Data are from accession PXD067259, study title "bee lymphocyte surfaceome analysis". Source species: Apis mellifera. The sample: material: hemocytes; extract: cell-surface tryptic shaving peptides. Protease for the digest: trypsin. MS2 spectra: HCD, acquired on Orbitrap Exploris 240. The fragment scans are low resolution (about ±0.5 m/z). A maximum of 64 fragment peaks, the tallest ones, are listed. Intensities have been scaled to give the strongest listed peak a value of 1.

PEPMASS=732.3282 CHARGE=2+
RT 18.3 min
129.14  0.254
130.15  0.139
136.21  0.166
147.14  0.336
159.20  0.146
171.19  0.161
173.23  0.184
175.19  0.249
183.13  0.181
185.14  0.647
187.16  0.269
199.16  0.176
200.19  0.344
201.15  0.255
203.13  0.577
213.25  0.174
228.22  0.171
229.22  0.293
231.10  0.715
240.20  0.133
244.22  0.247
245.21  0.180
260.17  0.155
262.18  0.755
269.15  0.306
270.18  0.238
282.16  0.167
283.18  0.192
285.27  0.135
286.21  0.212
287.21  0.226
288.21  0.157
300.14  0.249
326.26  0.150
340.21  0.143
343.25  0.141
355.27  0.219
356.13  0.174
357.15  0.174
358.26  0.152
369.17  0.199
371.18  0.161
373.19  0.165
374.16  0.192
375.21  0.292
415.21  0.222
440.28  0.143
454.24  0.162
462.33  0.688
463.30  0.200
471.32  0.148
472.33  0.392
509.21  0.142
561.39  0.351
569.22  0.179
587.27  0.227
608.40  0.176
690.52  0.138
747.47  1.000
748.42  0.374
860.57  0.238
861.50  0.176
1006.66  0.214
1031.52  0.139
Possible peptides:
1. DDSDGNIGEVSIDK	99%
Chemical formula: C58H94N16O28 | Precursor mass error: -0.3 ppm | Share of listed intensity explained: 43% | Cleavages seen: 10 of 13 | From protein: Plexin domain-containing protein 2 isoform X1 (LOC725788, A0A7M7GPP4) | Position in protein: 227-240 | Precursor neutral mass: 1462.642 Da | Order not fixed by the main ion series: S3-D4, G5-N6
Matched peaks:
147.14: y1
262.18: y2
375.21: y3
462.33: y4
561.39: y5
690.52: y6
747.47: y7
860.57: y8
1031.52: y10
231.10: b2
129.14: y1-H2O
244.22: y2-H2O
300.14: b3-H2O
415.21: b4-H2O
587.27: b6-NH3
203.13: a2
463.30: y4 iso1
748.42: y7 iso1